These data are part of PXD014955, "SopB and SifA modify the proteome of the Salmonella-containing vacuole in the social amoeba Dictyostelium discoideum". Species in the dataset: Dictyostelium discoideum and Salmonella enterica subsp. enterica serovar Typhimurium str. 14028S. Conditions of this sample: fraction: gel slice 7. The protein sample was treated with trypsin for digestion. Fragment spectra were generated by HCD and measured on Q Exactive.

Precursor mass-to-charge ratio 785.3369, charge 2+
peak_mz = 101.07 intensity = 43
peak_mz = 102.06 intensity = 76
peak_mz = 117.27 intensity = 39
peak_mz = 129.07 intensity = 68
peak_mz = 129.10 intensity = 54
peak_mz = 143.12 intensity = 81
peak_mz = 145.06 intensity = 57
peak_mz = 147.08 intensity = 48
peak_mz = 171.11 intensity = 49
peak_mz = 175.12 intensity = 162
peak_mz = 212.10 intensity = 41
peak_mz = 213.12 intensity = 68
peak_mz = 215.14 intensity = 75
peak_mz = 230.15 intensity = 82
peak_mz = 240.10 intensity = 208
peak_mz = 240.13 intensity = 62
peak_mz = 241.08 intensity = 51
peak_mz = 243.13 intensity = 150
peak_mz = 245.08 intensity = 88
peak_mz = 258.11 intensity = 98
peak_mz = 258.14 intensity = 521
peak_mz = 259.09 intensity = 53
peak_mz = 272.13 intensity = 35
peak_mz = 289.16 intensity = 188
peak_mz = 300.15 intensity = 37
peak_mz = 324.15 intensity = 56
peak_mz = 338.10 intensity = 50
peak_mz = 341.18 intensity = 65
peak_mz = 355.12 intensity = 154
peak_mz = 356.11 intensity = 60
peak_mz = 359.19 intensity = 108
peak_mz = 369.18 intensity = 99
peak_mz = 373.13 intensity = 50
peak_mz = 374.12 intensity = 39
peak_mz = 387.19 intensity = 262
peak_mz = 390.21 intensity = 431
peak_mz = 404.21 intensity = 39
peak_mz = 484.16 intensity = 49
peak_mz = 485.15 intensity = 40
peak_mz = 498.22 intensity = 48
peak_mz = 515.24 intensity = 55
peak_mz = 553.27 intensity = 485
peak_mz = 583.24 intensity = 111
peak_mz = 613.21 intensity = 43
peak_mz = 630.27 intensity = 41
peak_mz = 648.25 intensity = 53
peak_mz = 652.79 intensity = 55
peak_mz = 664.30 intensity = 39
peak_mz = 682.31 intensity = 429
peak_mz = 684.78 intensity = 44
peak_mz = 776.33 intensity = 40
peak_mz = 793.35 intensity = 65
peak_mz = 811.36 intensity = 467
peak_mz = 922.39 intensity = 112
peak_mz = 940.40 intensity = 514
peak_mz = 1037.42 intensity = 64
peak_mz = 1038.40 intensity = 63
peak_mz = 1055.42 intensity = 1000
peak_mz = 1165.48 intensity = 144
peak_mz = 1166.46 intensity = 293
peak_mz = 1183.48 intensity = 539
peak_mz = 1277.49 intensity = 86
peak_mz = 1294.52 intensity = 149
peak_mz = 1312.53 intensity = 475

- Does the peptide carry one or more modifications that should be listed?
  No modification to report.

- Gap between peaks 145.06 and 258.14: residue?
  The spacing of 113.08 matches leucine or isoleucine (L/I), whose residue mass is 113.08.

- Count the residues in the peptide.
  Length: 13 residues.

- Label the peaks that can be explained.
  175.12 (y1), 289.16 (y2), 390.21 (y3), 553.27 (y4), 682.31 (y5), 811.36 (y6), 940.40 (y7), 1055.42 (y8), 1183.48 (y9), 1312.53 (y10), 145.06 (b2), 258.14 (b3), 387.19 (b4), 515.24 (b5), 630.27 (b6), 272.13 (y2-NH3), 664.30 (y5-H2O), 793.35 (y6-H2O), 922.39 (y7-H2O), 1037.42 (y8-H2O), 1038.40 (y8-NH3), 1165.48 (y9-H2O), 1166.46 (y9-NH3), 583.24 (y9-H2O++), 1294.52 (y10-H2O), 648.25 (y10-NH3++), 240.13 (b3-H2O), 369.18 (b4-H2O), 498.22 (b5-NH3), 230.15 (a3), 359.19 (a4), 776.33 (prec-H2O++), 143.12 (int(GI-CO)), 171.11 (int(GI)), 215.14 (int(IE-CO)), 240.10 (int(EQ-H2O)), 241.08 (int(EE-H2O)), 243.13 (int(IE)), 245.08 (int(DE)), 258.11 (int(EQ)), 259.09 (int(EE)), 300.15 (int(GIE)), 355.12 (int(EQD-H2O)), 356.11 (int(DEE-H2O)), 373.13 (int(EQD)), 374.12 (int(DEE)), 101.07 (immonium Q), 102.06 (immonium E)

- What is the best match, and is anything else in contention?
  SGIEQDEEEYTNR
Match probability: 99%

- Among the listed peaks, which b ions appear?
  b2, b3, b4, b5 and b6.

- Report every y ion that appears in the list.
  y1, y2, y3, y4, y5, y6, y7, y8, y9 and y10.

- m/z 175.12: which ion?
  At m/z 175.12 the ion is y1, which denotes the last residue (R), charge 1+.

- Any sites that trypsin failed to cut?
  No missed sites.